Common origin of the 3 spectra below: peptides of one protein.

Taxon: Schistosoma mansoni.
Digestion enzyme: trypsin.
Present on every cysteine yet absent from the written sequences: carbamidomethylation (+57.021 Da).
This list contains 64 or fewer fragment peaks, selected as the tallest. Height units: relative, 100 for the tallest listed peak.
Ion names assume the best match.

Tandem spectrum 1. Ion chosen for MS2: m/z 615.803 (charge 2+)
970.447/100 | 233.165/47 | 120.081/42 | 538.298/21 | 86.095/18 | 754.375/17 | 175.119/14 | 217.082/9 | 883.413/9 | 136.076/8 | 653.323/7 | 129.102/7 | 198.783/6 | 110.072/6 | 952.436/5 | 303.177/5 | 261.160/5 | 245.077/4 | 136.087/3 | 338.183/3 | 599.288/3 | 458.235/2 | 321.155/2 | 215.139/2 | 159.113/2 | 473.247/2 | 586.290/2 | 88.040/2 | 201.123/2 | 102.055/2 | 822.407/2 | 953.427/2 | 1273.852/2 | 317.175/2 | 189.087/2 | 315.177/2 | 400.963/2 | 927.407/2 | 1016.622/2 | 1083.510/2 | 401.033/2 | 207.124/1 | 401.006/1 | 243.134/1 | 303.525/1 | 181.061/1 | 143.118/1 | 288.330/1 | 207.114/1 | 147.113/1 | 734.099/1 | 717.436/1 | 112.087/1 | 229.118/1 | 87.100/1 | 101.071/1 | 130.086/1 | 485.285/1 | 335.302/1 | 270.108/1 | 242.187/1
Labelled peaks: 86.10: immonium L/I; 88.04: immonium D; 102.06: immonium E; 112.09: immonium R-NH3; 120.08: immonium F; 136.08: immonium Y; 175.12: y1; 189.09: int(SE-CO); 201.12: int(IS); 217.08: int(SE); 233.17: a2; 261.16: b2; 321.16: y2-NH3; 338.18: y2; 538.30: y4; 653.32: y5; 754.38: y6; 883.41: y7; 952.44: y8-H2O; 953.43: y8-NH3; 970.45: y8
Likeliest peptide: FISETDSIYR (near certain, 99%)

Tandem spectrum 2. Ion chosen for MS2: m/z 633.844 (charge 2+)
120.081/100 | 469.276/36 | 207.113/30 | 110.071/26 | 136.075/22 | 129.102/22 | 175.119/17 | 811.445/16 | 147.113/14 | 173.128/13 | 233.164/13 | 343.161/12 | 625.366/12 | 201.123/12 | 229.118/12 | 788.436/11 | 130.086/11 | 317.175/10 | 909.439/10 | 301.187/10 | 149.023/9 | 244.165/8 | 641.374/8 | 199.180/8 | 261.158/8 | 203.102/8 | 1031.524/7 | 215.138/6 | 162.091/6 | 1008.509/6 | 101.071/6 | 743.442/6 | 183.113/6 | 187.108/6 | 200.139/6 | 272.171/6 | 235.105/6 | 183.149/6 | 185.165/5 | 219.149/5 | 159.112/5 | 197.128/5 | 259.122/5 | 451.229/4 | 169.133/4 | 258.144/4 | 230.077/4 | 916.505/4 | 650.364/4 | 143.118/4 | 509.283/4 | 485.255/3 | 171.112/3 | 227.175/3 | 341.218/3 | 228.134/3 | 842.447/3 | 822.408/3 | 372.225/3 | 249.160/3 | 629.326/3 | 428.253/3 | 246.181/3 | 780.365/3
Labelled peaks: 129.10: y1-H2O; 130.09: y1-NH3; 147.11: y1; 201.12: a2; 229.12: b2; 244.17: y2; 301.19: y3; 343.16: b3; 372.23: y4; 469.28: y5; 625.37: y7; 811.45: y8
Likeliest peptide: LDNIWGVPAGPK (near certain, 99%)
Another precursor seems to contribute: IFVSGDLNTFR (2+), giving 175.12: y1; 261.16: b2; 650.36: y5; 822.41: y7; 909.44: y8; 1008.51: y9

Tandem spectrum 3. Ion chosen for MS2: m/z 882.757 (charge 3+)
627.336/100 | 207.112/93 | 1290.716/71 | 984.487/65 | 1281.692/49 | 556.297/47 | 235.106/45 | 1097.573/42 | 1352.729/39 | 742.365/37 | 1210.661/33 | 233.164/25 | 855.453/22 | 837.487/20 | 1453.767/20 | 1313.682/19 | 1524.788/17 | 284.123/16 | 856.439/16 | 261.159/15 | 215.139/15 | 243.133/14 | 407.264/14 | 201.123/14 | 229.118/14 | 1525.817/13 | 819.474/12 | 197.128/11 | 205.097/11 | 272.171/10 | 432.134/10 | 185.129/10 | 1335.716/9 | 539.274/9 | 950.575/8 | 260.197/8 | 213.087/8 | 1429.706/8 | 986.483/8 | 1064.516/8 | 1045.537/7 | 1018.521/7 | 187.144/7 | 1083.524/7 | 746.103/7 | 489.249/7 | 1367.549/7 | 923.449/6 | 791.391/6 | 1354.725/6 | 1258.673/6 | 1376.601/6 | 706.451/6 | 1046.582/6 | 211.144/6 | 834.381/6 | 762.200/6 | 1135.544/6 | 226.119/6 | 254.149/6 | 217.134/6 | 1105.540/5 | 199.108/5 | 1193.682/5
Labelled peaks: 185.13: int(AL); 201.12: int(ID-CO); 207.11: a2; 215.14: int(LE-CO); 229.12: int(ID); 233.16: int(FI-CO); 235.11: b2; 243.13: int(LE); 261.16: int(FI); 284.12: int(DAP); 432.13: int(DSND); 539.27: y4-NH3; 556.30: y4; 627.34: y5; 742.37: y6; 855.45: y7; 984.49: y8; 1083.52: y20-H2O^2+; 1097.57: y9; 1210.66: y10; 1281.69: y11; 1335.72: y12-NH3; 1352.73: y12; 1453.77: y13; 1524.79: y14
Likeliest peptide: SFIDSNDVDEATAALLELDAPHFR (near certain, 99%)

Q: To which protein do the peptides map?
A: Programmed cell death protein 4 (G4M0A0).

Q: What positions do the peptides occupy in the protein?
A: LDNIWGVPAGPK (374-385), SFIDSNDVDEATAALLELDAPHFR (400-423), FISETDSIYR (518-527).

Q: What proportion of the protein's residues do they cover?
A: A total of 46 of 534 residues (9%).